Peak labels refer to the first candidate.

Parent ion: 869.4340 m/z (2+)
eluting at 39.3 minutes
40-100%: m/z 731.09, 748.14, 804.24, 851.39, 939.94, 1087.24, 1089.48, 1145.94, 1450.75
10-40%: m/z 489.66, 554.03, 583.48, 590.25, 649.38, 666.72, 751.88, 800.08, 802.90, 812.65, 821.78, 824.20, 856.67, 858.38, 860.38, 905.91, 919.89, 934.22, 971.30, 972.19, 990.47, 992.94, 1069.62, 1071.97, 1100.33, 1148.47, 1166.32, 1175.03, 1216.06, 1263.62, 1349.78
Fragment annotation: {"590.25": "y_6", "804.24": "y_8 +TL", "990.47": "y_9 +W", "1089.48": "y_10 +V", "649.38": "b_6", "748.14": "b_7 +V", "934.22": "b_8 +W", "1148.47": "b_10 +TL", "1349.78": "b_12 +NS", "1450.75": "b_13 +T", "860.38": "p-H2O^2+"}
Proposed peptide: NYSGNIVWTLNSTPTA [90%]
Mods: none; Precursor error: +9.5 ppm; Explained intensity: 30%; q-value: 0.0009; Protein match: Cell surface protein, CscB family (lp_3414, F9UU93); Location: 254-269; Taxon: Lactiplantibacillus plantarum; Neutral mass: 1736.853 Da

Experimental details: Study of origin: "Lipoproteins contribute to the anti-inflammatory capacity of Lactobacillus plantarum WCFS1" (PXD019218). Organism of origin: Lactiplantibacillus plantarum WCFS1. Lactobacillus plantarum WCFS1 wild type and its lgt (prolipoprotein diacylglyceryl transferase) deletion mutant were compared by proteomics of culture supernatant proteins. The aim was to see how loss of lipoprotein acylation changes the secreted proteins, including release of lipoproteins. Sample details: strain: WCFS1; material: culture supernatant proteins; medium: chemically defined medium; extract: TCA precipitation, SDS-PAGE gel slices; genotype: lgt deletion mutant; fraction: gel slice 5. enzyme=trypsin. Measured on LTQ Orbitrap (CID). Fragments were measured at unit resolution, so match them within 0.5 m/z.